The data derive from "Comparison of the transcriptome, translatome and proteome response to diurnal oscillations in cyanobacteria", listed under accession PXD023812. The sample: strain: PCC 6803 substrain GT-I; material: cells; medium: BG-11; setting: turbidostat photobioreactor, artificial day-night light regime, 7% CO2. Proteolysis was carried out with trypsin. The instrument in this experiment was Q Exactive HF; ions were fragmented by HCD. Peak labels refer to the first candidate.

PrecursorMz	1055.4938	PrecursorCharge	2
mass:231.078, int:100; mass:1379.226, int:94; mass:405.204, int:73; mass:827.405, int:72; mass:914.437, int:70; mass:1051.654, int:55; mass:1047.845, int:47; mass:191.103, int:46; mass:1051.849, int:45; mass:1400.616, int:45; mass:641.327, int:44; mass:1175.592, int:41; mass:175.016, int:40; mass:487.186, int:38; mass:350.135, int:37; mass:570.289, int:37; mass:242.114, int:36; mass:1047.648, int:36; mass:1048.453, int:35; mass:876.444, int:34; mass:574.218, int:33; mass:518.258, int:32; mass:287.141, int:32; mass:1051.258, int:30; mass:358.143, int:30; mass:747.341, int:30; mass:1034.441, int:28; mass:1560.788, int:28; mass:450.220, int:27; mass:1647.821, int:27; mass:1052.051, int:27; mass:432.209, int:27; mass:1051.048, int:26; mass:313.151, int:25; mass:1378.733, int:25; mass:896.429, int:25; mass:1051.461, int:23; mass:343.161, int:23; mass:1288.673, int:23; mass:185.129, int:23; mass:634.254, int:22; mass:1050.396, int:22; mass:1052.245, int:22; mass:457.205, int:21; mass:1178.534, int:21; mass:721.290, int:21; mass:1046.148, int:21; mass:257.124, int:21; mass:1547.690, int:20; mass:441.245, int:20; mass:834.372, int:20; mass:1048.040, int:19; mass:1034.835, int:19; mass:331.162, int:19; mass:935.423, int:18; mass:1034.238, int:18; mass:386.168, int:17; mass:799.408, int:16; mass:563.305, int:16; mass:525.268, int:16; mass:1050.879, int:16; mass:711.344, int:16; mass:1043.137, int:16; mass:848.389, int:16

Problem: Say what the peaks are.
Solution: 191.103: y2 +TA | 450.220: y5 +TGT | 563.305: y6 +L | 185.129: b2 +AL | 441.245: b5 +AGQ | 570.289: b6 +E | 641.327: b7 +A | 827.405: b8 +W | 914.437: b9 +S | 1400.616: b13 | 1547.690: b14 +F | 331.162: y4-H2O | 432.209: y5-H2O | 1178.534: y11-H2O | 896.429: b9-H2O | 799.408: a8 | 257.124: int AGQ | 358.143: int PME | 386.168: int AGQE | 487.186: int PMEE | 634.254: int PMEEF | 747.341: int PMEEFL

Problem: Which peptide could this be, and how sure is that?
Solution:
  ALAGQEAWSPMEEFLTGTTA	99%

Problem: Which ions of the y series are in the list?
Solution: y2, y5 and y6.